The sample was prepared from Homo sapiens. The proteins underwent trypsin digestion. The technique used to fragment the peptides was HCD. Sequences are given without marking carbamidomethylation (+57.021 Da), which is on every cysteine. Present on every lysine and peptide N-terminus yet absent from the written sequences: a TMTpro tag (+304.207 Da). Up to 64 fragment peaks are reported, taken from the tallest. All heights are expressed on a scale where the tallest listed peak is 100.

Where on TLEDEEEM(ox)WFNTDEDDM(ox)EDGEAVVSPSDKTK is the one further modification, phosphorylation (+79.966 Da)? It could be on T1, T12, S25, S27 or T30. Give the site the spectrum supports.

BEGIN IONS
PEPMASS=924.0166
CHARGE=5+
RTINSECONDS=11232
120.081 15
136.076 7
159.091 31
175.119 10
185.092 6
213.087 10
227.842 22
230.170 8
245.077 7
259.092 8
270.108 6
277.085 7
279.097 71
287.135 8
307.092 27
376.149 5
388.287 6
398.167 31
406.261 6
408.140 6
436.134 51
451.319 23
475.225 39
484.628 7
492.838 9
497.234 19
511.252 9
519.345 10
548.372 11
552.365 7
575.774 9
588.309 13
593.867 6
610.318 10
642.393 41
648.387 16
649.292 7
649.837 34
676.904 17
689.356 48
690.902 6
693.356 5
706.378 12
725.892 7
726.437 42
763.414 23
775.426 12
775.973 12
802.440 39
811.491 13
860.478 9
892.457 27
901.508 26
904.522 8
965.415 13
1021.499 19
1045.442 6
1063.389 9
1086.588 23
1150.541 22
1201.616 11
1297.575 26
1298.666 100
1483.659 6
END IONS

Placement on S25 fits y5^2 at 593.867 and y6^2 at 642.393; placement on S27 does not. S25, not T30, is consistent with y3^2 at 492.838, y2 at 552.365 and y6^2 at 642.393. Agreement with y7^2 at 725.892, y8^2 at 775.426 and y10^2 at 860.478 is found for S25 but not for T12. site: S25 | peptide: TLEDEEEM(ox)WFNTDEDDM(ox)EDGEAVVS(ph)PSDKTK.

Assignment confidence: very high
Assigned peaks:
- imm(F), 120.081
- imm(W), 159.091
- b1, 406.261
- y1, 451.319
- y3^2, 492.838
- b2, 519.345
- y2, 552.365
- y5^2, 593.867
- y6^2, 642.393
- b3, 648.387
- y7-H3PO4^2, 676.904
- y7^2, 725.892
- y8-H3PO4^2, 726.437
- b4, 763.414
- y8^2, 775.426
- y9-H3PO4^2, 775.973
- y10-H3PO4^2, 811.491
- y10^2, 860.478
- b5, 892.457
- y12-H3PO4^2, 904.522
- b6, 1021.499
- b7, 1150.541
- b8, 1297.575
- b9, 1483.659